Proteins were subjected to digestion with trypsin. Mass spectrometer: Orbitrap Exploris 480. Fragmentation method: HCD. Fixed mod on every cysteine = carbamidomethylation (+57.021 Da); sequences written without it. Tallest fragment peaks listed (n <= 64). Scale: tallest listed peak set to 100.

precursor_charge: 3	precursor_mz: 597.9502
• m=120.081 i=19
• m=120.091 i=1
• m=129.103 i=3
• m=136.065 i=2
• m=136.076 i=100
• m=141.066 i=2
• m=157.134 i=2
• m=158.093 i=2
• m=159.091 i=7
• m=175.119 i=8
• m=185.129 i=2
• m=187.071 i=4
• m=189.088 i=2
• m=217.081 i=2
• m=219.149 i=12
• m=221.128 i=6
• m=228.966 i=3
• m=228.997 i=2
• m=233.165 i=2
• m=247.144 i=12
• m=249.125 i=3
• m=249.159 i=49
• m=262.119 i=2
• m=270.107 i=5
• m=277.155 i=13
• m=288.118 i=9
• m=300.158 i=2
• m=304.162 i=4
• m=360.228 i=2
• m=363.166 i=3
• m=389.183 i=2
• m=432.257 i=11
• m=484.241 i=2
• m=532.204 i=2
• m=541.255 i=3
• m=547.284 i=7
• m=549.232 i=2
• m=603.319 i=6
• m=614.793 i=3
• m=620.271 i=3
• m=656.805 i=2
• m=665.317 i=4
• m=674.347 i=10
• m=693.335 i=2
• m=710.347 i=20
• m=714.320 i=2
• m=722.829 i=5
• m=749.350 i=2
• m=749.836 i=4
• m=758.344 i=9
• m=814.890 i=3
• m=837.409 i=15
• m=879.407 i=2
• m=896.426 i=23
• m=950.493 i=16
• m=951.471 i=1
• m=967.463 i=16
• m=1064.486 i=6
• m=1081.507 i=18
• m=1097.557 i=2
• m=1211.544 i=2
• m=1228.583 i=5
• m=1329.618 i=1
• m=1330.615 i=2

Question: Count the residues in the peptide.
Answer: It has 14 residues.

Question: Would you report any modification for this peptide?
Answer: None to report.

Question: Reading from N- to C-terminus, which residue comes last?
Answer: Arginine [R].

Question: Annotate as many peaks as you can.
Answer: 120.081: immonium F, 136.076: immonium Y, 157.134: internal-LA-CO, 158.093: y1-NH3, 159.091: immonium W, 175.119: y1, 185.129: internal-LA, 187.071: internal-AD, 189.088: internal-DT-CO, 217.081: internal-DT, 221.128: internal-TF-CO, 249.125: internal-TF, 249.159: a2, 262.119: internal-FN, 270.107: internal-ADT-H2O, 277.155: b2, 288.118: internal-ADT, 300.158: internal-LAD, 304.162: y2, 363.166: internal-TFN, 432.257: y3, 484.241: y7^2, 541.255: y8^2, 547.284: y4, 614.793: y9^2, 656.805: y10-NH3^2, 665.317: y10^2, 710.347: y5, 714.320: y11-NH3^2, 722.829: y11^2, 749.350: y12-H2O^2, 749.836: y12-NH3^2, 758.344: y12^2, 814.890: y13^2, 879.407: y6-NH3, 896.426: precursor^2, 967.463: y7, 1064.486: b9-H2O, 1081.507: y8, 1211.544: y9-NH3, 1228.583: y9, 1329.618: y10, 1330.615: y10 13C

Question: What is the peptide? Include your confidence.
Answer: YLADTFNAWYDKER (99%)

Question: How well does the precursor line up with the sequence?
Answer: m/z (calc) = 597.9494; error = +1.3 ppm.

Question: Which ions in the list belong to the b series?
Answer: b2.

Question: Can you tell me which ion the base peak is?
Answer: m/z 136.076 = immonium Y; the immonium ion of tyrosine.